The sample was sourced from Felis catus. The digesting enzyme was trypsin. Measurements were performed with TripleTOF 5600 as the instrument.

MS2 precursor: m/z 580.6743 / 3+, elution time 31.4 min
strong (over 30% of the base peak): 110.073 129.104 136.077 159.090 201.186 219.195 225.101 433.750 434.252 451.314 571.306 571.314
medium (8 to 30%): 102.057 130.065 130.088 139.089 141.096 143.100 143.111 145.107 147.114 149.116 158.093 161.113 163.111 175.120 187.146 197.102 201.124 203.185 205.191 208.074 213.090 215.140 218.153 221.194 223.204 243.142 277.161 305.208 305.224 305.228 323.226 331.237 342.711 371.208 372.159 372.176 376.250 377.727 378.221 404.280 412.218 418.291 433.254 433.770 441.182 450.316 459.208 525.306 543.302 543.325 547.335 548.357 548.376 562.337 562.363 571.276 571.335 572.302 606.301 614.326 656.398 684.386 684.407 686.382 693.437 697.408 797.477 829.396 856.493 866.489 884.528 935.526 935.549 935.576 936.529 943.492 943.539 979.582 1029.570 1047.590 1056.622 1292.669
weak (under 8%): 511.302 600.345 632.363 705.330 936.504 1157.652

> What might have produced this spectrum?
[+304.2054]-EHLLSYLEK[+304.2054] [almost certain]

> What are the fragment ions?
451.314 y1; 693.437 y3; 856.493 y4; 943.539 y5; 1056.622 y6; 434.252 b1; 571.314 b2; 684.407 b3; 797.477 b4; 884.528 b5; 1047.590 b6; 277.161 b2-H2O^2+; 866.489 b5-H2O; 433.750 b5-H2O^2+; 1029.570 b6-H2O; 543.325 a2; 656.398 a3; 110.073 H immonium; 136.077 Y immonium

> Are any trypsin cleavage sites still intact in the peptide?
No, none.